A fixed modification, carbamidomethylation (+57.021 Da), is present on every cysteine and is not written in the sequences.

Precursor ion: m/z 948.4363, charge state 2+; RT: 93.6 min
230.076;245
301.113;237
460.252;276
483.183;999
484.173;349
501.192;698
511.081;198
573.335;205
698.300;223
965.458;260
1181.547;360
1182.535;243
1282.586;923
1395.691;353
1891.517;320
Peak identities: y4 (460.252); y5 +L (573.335); y8 +NYD (965.458); y10 +SE (1181.547); y11 +T (1282.586); y12 +I (1395.691); b5 (501.192); b5-H2O (483.183); b5-NH3 (484.173); b7-NH3 (698.300); internal DN (230.076); internal ADN (301.113)
Best candidate: EADNAITSENYDLANQK
How sure: high, 90%
Molecular formula: C78H122N22O33 | Error: +1.9 ppm | Explained intensity: 87% | Bonds covered: 6 of 16 | Stretches of unproven order: E1-A5, S8-E9, N10-D12, A14-K17

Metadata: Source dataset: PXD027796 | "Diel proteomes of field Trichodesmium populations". Recorded for this sample: organism: Trichodesmium; material: colonies of mixed morphology; setting: open ocean surface, subtropical Atlantic; extract: SDS protein extract, tryptic digest. Enzyme: trypsin. Source instrument: Q Exactive HF.